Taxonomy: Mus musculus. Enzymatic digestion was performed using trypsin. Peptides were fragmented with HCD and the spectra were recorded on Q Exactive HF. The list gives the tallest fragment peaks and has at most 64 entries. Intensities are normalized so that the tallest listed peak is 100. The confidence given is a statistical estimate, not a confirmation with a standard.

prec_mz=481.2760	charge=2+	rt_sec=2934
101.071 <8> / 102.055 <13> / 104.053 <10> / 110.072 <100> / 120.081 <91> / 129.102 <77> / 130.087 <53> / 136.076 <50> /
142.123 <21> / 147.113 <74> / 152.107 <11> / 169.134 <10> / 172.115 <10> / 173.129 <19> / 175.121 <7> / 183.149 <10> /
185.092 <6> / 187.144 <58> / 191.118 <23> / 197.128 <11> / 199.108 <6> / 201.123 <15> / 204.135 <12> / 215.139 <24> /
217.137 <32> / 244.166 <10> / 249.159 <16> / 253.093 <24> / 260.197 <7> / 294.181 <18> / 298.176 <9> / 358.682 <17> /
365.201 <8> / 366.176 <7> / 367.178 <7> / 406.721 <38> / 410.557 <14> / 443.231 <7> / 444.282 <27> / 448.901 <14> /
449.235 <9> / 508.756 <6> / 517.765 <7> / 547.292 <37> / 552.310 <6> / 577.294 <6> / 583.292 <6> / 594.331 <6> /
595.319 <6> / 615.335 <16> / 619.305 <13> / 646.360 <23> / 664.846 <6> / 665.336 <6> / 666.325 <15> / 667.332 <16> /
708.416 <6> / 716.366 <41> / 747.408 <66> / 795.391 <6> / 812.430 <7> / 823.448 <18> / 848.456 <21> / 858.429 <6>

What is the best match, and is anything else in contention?
LTTVCPTVK
Assignment confidence: 0.99
Runners-up: -

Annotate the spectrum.
y1-H2O = 129.102; y1 = 147.113; y7 = 747.408; a2 = 187.144; y1-NH3 = 130.087; b7 = 716.366; y5 = 547.292; y4 = 444.282; b2 = 215.139; y6 = 646.360; y8 = 848.456; b2-H2O = 197.128; b3-H2O = 298.176; y7-H2O^2 = 365.201